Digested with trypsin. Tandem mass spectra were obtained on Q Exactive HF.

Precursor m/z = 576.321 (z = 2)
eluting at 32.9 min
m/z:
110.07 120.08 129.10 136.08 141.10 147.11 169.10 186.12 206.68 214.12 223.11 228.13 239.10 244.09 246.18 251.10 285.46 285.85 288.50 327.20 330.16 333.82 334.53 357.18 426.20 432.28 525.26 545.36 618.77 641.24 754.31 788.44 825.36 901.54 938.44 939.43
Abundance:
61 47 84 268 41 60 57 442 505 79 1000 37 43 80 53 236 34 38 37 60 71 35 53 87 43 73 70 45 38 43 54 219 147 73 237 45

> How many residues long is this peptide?
A total of 10 residues.

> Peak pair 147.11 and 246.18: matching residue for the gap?
With a residue mass of 99.07, valine (V) matches the gap of 99.07.

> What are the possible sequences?
SYINEISVVK
Certainty: 99%

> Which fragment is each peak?
y1 (147.11), y2 (246.18), y4 (432.28), y5 (545.36), y7 (788.44), y8 (901.54), b2 (251.10), y1-H2O (129.10), a2 (223.11), IN internal (228.13), NE internal (244.09), INE internal (357.18), imm. Y (136.08)

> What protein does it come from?
Hydrogenase expression/formation protein (PF1586, Q8U0K1), residues 220 to 229; number of other genes with the same peptide: 1.